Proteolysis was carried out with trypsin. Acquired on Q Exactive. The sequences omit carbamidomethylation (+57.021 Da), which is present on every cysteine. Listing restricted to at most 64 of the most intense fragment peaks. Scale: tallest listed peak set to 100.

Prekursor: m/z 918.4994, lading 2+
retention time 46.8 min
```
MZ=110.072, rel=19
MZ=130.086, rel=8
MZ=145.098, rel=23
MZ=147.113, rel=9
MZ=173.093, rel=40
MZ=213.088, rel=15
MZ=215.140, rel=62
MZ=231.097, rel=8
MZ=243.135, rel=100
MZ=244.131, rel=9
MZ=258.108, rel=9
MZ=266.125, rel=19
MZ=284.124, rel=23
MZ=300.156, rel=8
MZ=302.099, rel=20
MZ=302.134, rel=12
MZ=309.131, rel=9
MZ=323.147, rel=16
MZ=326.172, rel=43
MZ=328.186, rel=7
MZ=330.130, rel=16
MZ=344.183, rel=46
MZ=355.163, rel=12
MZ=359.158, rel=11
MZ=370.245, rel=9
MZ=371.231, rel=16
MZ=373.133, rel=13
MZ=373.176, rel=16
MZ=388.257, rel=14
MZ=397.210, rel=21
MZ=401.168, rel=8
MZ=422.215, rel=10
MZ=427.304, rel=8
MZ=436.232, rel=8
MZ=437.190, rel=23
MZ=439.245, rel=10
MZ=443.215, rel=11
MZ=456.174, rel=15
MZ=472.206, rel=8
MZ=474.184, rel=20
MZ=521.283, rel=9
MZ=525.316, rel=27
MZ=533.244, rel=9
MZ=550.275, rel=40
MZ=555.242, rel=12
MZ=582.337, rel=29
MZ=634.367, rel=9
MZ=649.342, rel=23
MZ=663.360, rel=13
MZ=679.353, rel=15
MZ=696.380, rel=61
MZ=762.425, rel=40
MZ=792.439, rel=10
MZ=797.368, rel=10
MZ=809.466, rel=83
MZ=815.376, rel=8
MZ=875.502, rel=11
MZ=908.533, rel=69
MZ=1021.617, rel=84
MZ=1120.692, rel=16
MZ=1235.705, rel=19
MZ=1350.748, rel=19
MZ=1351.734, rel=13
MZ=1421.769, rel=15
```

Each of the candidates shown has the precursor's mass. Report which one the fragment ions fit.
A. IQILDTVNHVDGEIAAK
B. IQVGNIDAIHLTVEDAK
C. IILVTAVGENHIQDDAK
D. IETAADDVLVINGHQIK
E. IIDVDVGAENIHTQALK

Option D.

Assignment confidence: 0.99
Annotated peaks:
  147.11 y1
  388.26 y3
  525.32 y4
  582.34 y5
  696.38 y6
  809.47 y7
  908.53 y8
  1021.62 y9
  1120.69 y10
  1235.71 y11
  1350.75 y12
  1421.77 y13
  243.14 b2
  344.18 b3
  815.38 b8
  130.09 y1-17
  370.25 y3-18
  371.23 y3-17
  679.35 y6-17
  792.44 y7-17
  326.17 b3-18
  397.21 b4-18
  797.37 b8-18
  215.14 a2
  145.10 internal-TA-28
  173.09 internal-TA
  213.09 internal-ET-18
  231.10 internal-ET
  244.13 internal-TAA
  258.11 internal-AAD
  266.13 internal-HQ
  284.12 internal-ETA-18
  302.10 internal-ADD
  302.13 internal-ETA
  309.13 internal-NGH
  323.15 internal-GHQ
  328.19 internal-DVL
  330.13 internal-DDV
  359.16 internal-TAAD
  373.18 internal-ETAA
  401.17 internal-ADDV
  422.22 internal-INGH
  436.23 internal-GHQI
  437.19 internal-NGHQ
  443.22 internal-DDVL
  110.07 imm(H)